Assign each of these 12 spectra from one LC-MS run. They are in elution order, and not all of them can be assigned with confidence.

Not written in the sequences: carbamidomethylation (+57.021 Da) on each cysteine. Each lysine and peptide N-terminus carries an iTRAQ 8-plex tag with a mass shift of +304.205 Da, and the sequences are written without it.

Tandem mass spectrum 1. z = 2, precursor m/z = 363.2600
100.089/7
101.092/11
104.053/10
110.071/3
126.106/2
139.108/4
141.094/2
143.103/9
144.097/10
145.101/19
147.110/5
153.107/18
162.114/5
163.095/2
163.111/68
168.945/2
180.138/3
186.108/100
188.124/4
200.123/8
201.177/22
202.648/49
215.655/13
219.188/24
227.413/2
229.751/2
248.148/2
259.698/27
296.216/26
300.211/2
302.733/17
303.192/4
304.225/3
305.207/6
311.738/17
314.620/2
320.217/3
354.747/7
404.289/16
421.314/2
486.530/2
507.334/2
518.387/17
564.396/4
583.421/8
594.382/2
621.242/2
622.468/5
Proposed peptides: unassigned
Neutral mass: 724.505 Da

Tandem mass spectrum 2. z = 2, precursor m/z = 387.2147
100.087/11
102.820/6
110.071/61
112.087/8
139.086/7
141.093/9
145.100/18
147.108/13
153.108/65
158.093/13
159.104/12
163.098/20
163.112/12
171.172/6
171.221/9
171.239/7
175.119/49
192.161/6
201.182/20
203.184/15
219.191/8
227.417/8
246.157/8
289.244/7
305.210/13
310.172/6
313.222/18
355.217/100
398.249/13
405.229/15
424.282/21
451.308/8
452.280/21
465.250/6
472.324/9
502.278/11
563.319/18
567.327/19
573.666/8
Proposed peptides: none found
Neutral mass: 772.415 Da

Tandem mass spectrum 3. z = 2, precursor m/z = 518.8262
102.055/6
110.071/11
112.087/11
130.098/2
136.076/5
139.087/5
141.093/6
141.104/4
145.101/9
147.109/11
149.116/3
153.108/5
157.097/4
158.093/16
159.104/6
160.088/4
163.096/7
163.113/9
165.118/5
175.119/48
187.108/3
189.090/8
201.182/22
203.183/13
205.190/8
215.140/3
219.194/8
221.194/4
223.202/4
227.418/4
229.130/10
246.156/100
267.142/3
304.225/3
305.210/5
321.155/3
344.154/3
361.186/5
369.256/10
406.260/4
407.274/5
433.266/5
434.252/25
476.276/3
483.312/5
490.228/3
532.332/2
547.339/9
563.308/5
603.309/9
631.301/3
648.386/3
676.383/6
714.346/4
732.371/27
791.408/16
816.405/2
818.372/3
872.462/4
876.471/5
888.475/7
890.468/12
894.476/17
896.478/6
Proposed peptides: no reliable match
Neutral mass: 1035.638 Da

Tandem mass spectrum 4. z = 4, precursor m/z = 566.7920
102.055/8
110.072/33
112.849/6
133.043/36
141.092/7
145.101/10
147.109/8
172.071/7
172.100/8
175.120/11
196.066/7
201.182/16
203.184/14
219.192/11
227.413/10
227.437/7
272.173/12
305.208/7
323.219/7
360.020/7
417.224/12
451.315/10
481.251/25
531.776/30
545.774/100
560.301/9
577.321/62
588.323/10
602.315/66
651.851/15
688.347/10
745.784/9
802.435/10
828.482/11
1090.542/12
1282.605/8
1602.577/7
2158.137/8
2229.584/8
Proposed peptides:
#1 NREEQELVCPQPAHPR 99%
Chemical formula: C88[13C]7H154N31[15N]O30S; Mass error: -2.0 ppm; Neutral mass: 2263.139 Da
Peaks accounted for:
545.774	b6++
602.315	b7++
577.321	y5
133.043	Imm-C(cam)
110.072	Imm-H
481.251	b5++
651.851	b8++
1090.542	b6
272.173	y2
417.224	b4++
175.120	y1
688.347	y6-NH3
802.435	y7
560.301	y5-NH3
102.055	Imm-E

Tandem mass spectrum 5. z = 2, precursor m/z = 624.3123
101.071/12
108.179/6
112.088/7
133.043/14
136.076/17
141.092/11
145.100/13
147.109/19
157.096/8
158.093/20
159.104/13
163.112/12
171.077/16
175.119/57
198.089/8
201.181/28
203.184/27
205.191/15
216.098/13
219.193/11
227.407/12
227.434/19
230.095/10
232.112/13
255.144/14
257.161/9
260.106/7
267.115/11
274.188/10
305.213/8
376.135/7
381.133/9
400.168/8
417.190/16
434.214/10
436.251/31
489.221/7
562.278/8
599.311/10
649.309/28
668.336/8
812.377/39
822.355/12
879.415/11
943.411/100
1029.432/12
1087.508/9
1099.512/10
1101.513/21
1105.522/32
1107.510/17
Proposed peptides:
#1 MYSQCVR 95%
Chemical formula: C45[13C]7H86N15[15N]O15S2; Mass error: -0.4 ppm; Neutral mass: 1246.610 Da
Peaks accounted for:
175.119	y1
812.377	y6
436.251	b1
649.309	y5
158.093	y1-NH3
136.076	Imm-Y
417.190	y3-NH3
133.043	Imm-C(cam)
101.071	Imm-Q
434.214	y3
274.188	y2
599.311	b2
257.161	y2-NH3
562.278	y4
668.336	b3-H2O
305.213	intact tag
112.088	Imm-R-NH3

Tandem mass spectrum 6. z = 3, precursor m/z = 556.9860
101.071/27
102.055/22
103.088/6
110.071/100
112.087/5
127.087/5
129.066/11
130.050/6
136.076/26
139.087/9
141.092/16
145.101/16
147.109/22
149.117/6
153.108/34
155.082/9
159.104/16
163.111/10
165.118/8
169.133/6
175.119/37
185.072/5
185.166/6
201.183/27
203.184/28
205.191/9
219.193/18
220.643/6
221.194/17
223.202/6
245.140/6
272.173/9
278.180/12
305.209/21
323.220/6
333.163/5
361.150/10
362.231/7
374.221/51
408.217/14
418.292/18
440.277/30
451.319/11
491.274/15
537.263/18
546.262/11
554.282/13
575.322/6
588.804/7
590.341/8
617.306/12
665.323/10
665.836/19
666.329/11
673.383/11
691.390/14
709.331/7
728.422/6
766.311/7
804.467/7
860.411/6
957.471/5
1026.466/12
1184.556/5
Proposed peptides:
#1 GEVTIHYNK 85%
Chemical formula: C61[13C]14H121N19[15N]2O21; Mass error: -5.7 ppm; Neutral mass: 1667.936 Da
Peaks accounted for:
110.071	Imm-H
136.076	Imm-Y
102.055	Imm-E
305.209	intact tag
491.274	b2
691.390	b4
451.319	y1
673.383	b4-H2O
590.341	b3
362.231	b1
804.467	b5
728.422	y3

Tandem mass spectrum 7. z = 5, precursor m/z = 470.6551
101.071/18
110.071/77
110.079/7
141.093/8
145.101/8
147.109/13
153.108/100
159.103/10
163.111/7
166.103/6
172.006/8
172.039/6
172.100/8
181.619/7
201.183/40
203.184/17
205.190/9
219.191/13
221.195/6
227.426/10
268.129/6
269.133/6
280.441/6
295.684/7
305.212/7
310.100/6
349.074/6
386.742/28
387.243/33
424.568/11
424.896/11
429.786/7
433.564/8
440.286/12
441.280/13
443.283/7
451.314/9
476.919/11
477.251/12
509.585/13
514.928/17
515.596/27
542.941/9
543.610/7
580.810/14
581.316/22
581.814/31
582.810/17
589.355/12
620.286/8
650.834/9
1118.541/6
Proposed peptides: not identified
Neutral mass: 2348.239 Da

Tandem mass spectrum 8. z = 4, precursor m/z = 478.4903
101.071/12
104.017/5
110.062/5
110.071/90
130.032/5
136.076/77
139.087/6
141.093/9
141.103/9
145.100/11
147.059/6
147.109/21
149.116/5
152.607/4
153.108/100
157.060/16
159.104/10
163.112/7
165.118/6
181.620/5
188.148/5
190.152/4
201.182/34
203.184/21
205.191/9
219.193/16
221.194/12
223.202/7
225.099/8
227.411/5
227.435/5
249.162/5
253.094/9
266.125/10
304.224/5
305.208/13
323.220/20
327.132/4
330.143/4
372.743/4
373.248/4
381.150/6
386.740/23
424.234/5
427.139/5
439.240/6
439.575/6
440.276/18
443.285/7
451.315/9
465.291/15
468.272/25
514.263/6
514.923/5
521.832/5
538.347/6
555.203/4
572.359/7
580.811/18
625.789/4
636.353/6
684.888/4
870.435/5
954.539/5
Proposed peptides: unknown
Neutral mass: 1909.932 Da

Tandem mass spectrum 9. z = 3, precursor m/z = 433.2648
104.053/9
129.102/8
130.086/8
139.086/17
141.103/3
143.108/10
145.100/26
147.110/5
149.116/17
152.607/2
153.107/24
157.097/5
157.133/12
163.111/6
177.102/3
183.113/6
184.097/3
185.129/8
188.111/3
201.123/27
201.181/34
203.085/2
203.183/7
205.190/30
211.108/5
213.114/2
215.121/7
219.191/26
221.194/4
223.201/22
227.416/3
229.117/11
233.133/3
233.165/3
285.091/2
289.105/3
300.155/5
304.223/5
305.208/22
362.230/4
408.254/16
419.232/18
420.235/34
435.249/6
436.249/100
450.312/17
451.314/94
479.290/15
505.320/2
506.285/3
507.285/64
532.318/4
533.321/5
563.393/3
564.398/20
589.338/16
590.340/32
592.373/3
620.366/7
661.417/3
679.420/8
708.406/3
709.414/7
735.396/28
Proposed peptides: unassigned
Neutral mass: 1296.773 Da

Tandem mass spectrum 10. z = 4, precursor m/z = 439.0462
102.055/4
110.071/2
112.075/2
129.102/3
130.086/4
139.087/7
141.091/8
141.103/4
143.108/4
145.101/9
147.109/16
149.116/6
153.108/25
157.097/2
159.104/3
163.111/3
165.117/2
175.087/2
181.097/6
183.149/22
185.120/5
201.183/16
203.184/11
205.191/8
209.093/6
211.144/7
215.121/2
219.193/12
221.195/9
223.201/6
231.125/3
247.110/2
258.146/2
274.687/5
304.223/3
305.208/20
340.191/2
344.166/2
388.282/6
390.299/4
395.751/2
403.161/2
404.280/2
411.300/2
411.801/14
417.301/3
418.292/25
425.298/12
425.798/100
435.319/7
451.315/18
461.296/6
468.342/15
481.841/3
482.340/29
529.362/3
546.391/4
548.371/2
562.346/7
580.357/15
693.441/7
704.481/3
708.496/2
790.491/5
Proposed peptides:
#1 LKLPLEK 95%
Chemical formula: C61[13C]21H145N18[15N]3O19; Mass error: -4.8 ppm; Neutral mass: 1752.156 Da
Peaks accounted for:
425.798	b2++
482.340	b3++
418.292	b1
305.208	intact tag
451.315	y1
580.357	y2
693.441	y3
562.346	y2-H2O
790.491	y4
102.055	Imm-E
390.299	a1
395.751	y4++

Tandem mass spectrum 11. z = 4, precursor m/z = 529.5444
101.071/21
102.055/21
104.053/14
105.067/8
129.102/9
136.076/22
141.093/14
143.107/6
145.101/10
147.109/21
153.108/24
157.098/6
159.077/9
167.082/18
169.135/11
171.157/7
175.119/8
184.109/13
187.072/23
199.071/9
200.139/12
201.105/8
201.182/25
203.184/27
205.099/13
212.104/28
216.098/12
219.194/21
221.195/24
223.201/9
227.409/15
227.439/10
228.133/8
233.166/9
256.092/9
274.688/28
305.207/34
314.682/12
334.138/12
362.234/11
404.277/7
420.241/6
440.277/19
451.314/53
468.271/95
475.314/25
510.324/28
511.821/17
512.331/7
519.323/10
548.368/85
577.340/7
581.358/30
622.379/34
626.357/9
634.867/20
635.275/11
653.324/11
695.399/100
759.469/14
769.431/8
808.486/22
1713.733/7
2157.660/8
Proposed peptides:
#1 YLNIFGESQPNPK 90%
Chemical formula: C83[13C]14H151N23[15N]2O27; Mass error: -6.5 ppm; Neutral mass: 2114.148 Da
Peaks accounted for:
695.399	b3
468.271	b1
548.368	y2
451.314	y1
581.358	b2
274.688	y2++
808.486	b4
136.076	Imm-Y
101.071	Imm-Q
102.055	Imm-E
440.277	a1
759.469	y4
334.138	internal FGE

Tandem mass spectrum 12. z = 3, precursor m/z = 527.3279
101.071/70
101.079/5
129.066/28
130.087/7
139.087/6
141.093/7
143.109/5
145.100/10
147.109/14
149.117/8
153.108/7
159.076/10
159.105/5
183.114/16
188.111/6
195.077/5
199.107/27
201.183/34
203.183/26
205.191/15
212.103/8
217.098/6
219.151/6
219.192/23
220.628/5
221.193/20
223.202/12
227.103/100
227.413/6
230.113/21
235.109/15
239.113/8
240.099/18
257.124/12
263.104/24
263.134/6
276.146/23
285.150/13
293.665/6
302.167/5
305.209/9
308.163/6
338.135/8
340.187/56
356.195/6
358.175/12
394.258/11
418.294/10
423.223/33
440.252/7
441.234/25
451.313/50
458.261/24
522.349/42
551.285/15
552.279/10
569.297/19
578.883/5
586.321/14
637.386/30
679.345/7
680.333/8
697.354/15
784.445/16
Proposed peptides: unidentified
Neutral mass: 1578.962 Da

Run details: The biological source of the sample is Capra hircus. The protease here was trypsin. The instrument used was Q Exactive HF.